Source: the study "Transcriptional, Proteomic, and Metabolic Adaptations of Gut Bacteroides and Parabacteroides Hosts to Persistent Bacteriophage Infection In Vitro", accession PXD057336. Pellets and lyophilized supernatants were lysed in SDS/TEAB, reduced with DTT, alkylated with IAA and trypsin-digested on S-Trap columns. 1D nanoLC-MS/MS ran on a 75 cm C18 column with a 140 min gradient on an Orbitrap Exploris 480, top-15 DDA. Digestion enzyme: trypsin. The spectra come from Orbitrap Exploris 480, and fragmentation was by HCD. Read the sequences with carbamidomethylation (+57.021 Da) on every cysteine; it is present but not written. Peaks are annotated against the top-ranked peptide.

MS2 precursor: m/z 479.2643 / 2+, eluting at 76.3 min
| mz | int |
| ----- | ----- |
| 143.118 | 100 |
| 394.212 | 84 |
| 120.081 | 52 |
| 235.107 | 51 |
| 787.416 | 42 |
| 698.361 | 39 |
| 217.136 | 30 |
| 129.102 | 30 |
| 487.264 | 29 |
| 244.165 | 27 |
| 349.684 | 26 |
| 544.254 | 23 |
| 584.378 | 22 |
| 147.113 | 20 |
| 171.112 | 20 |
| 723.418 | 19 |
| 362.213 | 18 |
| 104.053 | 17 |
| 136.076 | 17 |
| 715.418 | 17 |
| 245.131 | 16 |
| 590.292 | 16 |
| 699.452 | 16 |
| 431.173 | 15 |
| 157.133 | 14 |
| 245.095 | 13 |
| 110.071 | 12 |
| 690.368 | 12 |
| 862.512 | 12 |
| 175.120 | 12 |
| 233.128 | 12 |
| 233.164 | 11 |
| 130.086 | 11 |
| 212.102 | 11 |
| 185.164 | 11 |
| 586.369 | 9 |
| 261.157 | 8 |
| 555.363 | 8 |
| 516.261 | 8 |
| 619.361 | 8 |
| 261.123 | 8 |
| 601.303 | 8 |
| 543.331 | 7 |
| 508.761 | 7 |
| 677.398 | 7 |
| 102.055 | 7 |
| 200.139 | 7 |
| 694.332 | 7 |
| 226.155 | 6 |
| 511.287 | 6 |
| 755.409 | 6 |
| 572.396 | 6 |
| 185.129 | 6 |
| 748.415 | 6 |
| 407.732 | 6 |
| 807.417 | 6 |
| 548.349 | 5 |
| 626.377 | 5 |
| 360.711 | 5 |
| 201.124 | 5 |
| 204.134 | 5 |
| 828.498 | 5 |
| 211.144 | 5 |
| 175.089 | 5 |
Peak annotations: {"147.113": "y1 +K", "244.165": "y2 +P", "543.331": "y4 +WL", "690.368": "y5 +M[Oxidation]", "787.416": "y6 +P", "394.212": "y6^2", "171.112": "b2 +GL", "129.102": "y1-H2O", "130.086": "y1-NH3", "226.155": "y2-H2O", "723.418": "y6-CH4SO", "362.213": "y6-CH4SO^2", "143.118": "a2", "431.173": "PM[Oxidation]W internal", "544.254": "LPM[Oxidation]W internal", "104.053": "M immonium"}
Matches:
- GLPM[Oxidation]WLPK (prob. 0.99)
Modified residues: oxidation on M4; Molecular formula: C46H72N10O10S; Calculated mass: 956.5154 Da; Precursor mass error: -1.4 ppm; Explained intensity: 42%; Bonds covered: 5 of 7; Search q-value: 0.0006; Neutral mass: 956.514 Da